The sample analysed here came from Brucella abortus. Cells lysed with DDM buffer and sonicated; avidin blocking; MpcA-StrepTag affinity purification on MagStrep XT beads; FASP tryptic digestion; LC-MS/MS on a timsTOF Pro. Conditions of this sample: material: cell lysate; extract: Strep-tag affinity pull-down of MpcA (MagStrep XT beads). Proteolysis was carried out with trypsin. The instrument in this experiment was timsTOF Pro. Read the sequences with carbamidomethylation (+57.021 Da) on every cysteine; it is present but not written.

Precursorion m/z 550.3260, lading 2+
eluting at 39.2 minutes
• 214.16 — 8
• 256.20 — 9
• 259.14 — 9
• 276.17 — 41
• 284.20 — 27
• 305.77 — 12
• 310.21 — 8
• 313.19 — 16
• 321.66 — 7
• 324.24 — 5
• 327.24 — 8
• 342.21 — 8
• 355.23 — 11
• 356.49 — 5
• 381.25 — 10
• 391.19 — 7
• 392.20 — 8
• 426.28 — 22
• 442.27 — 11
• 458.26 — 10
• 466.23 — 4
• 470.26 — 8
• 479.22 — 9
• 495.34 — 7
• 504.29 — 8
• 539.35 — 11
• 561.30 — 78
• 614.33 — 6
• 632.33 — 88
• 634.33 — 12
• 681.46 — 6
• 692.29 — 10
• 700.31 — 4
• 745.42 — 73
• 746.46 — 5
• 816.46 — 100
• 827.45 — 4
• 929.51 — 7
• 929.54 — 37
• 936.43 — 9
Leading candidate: GIIALAGIDTR (confidence 0.99)
Modified residues: none | Molecular formula: C48H86N14O15 | Monoisotopic mass: 1098.6397 Da | Explained intensity: 68% | Cleavages seen: 7 of 10 | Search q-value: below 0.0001
What each peak is:
  276.17 y2
  391.19 y3
  561.30 y5
  632.33 y6
  745.42 y7
  816.46 y8
  929.54 y9
  355.23 b4
  539.35 b6
  259.14 y2-NH3
  614.33 y6-H2O
  256.20 a3
  327.24 a4
  313.19 internal-ALAG